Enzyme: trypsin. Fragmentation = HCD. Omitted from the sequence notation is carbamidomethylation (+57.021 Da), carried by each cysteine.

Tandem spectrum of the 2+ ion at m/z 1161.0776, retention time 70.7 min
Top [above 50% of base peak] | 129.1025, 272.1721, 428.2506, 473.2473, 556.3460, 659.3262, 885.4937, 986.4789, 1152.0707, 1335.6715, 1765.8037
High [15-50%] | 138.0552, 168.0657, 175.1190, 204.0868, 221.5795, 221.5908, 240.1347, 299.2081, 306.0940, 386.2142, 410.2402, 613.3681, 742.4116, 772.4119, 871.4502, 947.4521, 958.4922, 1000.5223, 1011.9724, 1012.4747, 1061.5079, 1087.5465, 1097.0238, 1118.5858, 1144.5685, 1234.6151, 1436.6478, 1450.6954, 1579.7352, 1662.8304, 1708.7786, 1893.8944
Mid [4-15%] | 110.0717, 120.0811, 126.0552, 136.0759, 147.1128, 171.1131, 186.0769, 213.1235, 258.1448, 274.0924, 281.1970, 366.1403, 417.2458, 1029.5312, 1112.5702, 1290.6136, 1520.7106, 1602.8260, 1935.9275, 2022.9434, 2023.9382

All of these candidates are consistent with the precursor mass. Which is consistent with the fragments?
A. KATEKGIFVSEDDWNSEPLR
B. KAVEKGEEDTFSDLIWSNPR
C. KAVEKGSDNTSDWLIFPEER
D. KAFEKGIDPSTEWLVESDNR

Chosen: B (KAVEKGEEDTFSDLIWSNPR). Ion types: b and y; matched: 3 for A, 29 for B, 13 for C and 4 for D.

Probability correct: 0.99
Matched peaks: 120.0811 is imm. F; 171.1131 is internal AV; 175.1190 is y1; 240.1347 is internal EK-H2O; 258.1448 is internal EK; 272.1721 is y2; 281.1970 is b3-H2O; 299.2081 is b3; 386.2142 is y3; 410.2402 is b4-H2O; 428.2506 is b4; 473.2473 is y4; 556.3460 is b5; 613.3681 is b6; 659.3262 is y5; 742.4116 is b7; 772.4119 is y6; 871.4502 is b8; 885.4937 is y7; 947.4521 is y16^2; 986.4789 is b9; 1000.5223 is y8; 1011.9724 is y17^2; 1012.4747 is y17^2 13C; 1061.5079 is y18^2; 1097.0238 is y19^2; 1152.0707 is p-H2O^2; 1335.6715 is y11; 1436.6478 is b13; 1450.6954 is y12; 1579.7352 is y13; 1662.8304 is b15; 1708.7786 is y14; 1765.8037 is y15; 1893.8944 is y16; 1935.9275 is b17; 2022.9434 is y17; 2023.9382 is y17 13C